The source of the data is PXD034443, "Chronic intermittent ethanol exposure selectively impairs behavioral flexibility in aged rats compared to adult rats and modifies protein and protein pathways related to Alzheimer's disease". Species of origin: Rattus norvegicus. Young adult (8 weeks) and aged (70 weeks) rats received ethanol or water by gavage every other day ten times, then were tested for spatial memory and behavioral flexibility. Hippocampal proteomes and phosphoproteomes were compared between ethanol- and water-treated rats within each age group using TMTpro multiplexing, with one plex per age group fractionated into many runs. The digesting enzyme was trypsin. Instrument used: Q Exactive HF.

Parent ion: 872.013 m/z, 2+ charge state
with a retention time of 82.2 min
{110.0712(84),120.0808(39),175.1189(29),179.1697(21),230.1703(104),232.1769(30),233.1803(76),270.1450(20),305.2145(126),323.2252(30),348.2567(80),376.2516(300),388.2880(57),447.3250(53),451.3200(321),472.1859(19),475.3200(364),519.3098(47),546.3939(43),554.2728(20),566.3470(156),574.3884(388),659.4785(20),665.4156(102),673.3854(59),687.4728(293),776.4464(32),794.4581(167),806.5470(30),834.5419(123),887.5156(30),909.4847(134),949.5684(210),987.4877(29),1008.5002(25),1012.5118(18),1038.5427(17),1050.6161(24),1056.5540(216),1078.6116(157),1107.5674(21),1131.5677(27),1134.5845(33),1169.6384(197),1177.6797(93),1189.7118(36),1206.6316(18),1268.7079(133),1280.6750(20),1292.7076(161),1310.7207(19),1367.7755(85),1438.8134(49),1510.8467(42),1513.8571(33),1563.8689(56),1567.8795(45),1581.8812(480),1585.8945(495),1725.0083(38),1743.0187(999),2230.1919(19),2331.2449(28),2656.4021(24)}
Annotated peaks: 451.32 is y1 +K[TMTpro] | 566.35 is y2 +D | 665.42 is y3 +V | 794.46 is y4 +E | 909.48 is y5 +D | 1056.55 is y6 +F | 1169.64 is y7 +L | 1268.71 is y8 +V | 475.32 is b2 +[TMTpro]-GI | 574.39 is b3 +V | 687.47 is b4 +L | 834.54 is b5 +F | 949.57 is b6 +D | 1078.61 is b7 +E | 1177.68 is b8 +V | 1292.71 is b9 +D | 776.45 is y4-H2O | 1038.54 is y6-H2O | 447.33 is a2 | 546.39 is a3 | 659.48 is a4 | 806.55 is a5 | 1050.62 is a7 | 1743.02 is parent | 120.08 is Imm-F | 305.21 is whole tag
Best match: [TMTpro]-GIVLFDEVDK[TMTpro] [70%] / anything else [30%]
Precursor neutral mass: 1742.011 Da